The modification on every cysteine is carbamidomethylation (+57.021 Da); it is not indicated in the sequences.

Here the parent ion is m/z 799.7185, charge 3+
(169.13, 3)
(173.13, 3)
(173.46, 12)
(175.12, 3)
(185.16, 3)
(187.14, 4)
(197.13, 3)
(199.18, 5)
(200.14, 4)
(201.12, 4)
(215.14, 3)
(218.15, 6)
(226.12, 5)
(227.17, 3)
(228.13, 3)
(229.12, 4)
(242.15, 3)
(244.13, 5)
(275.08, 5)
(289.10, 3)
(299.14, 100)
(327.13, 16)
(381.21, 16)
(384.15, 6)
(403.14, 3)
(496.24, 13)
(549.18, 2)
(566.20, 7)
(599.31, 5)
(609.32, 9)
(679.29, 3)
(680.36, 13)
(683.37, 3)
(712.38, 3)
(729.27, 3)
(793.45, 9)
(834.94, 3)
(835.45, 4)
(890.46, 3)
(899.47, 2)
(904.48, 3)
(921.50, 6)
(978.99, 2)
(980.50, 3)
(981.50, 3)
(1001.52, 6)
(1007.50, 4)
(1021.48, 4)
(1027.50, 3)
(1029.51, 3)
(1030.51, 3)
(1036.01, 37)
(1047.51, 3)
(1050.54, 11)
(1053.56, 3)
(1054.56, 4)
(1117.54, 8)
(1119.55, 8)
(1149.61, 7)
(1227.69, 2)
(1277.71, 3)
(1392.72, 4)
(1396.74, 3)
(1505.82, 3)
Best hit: YYGGCQYIDKVEQLAIDYAK
Estimated confidence: 0.99
PTMs: only the fixed ones | Formula: C109H161N25O34S | Calculated mass: 2396.1358 Da | Precursor error: -0.9 ppm | Matched intensity: 73%
Fragment assignments:
(169.13, 3) ?
(173.13, 3) ?
(173.46, 12) ?
(175.12, 3) ?
(185.16, 3) ?
(187.14, 4) ?
(197.13, 3) ?
(199.18, 5) ?
(200.14, 4) y2-H2O
(201.12, 4) y2-NH3
(215.14, 3) ?
(218.15, 6) y2
(226.12, 5) ?
(227.17, 3) ?
(228.13, 3) ?
(229.12, 4) int(ID)
(242.15, 3) int(QL)
(244.13, 5) int(DK)
(275.08, 5) int(GGC)
(289.10, 3) int(CQ)
(299.14, 100) a2
(327.13, 16) b2
(381.21, 16) y3
(384.15, 6) b3
(403.14, 3) int(GGCQ)
(496.24, 13) y4
(549.18, 2) ?
(566.20, 7) ?
(599.31, 5) ?
(609.32, 9) y5
(679.29, 3) ?
(680.36, 13) y6
(683.37, 3) ?
(712.38, 3) ?
(729.27, 3) b6
(793.45, 9) y7
(834.94, 3) y14++
(835.45, 4) y14++ isotope
(890.46, 3) y15-NH3++
(899.47, 2) ?
(904.48, 3) y8-NH3
(921.50, 6) y8
(978.99, 2) y16++
(980.50, 3) ?
(981.50, 3) ?
(1001.52, 6) ?
(1007.50, 4) y17++
(1021.48, 4) ?
(1027.50, 3) y18-NH3++
(1029.51, 3) ?
(1030.51, 3) ?
(1036.01, 37) y18++
(1047.51, 3) ?
(1050.54, 11) y9
(1053.56, 3) ?
(1054.56, 4) ?
(1117.54, 8) y19++
(1119.55, 8) ?
(1149.61, 7) y10
(1227.69, 2) ?
(1277.71, 3) y11
(1392.72, 4) y12
(1396.74, 3) ?
(1505.82, 3) y13

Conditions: The protease here was trypsin. Acquisition: HCD on Orbitrap Fusion.